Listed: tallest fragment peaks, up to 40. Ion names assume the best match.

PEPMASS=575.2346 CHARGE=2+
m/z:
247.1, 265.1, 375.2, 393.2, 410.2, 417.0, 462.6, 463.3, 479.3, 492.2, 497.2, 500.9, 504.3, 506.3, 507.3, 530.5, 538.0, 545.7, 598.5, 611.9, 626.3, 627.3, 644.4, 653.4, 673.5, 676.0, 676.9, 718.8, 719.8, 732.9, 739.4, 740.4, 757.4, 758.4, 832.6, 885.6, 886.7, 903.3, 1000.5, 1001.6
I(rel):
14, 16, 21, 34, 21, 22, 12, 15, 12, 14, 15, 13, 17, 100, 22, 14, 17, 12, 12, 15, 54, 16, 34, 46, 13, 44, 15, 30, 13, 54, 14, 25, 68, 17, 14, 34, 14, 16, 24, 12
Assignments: 247.1 b2; 265.1 y2; 375.2 y3-18; 393.2 y3; 410.2 b3; 479.3 b4-18; 497.2 b4; 506.3 y4; 507.3 y4 13C; 626.3 b5-18; 627.3 b5-18 13C; 644.4 b5; 653.4 y5; 739.4 b6-18; 740.4 y6; 757.4 b6; 758.4 b6 13C; 885.6 b7; 886.7 b7 13C; 903.3 y7; 1000.5 b8; 1001.6 b8 13C
Interpretation: DMYSFLQDM [99%]
Mods: none
Formula: C50H72N10O17S2
Theoretical neutral mass: 1148.4518 Da
Error: +2.4 ppm
Share of listed intensity explained: 65%
Backbone bonds with an ion: 7 of 8
Source protein: Alpha-2-macroglobulin (A2M, Q7SIH1)
Species: Bos taurus
Neutral mass: 1148.455 Da
Order taken from the database: D1-M2

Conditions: The study's record names Mesomycoplasma hyopneumoniae 232 and Mycoplasma feriruminatoris. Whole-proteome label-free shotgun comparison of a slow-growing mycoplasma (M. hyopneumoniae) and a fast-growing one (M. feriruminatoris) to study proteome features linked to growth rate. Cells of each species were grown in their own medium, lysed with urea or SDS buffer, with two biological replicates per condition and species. Sample conditions: strain: 232; material: cells; medium: Hayflick medium without glucose with 0.5% sodium pyruvate; time: 48 h growth. The proteins underwent trypsin digestion. Mass spectrometer: LTQ Orbitrap Velos. Fragmentation method: CID. Fragment m/z values are accurate only to about 0.5.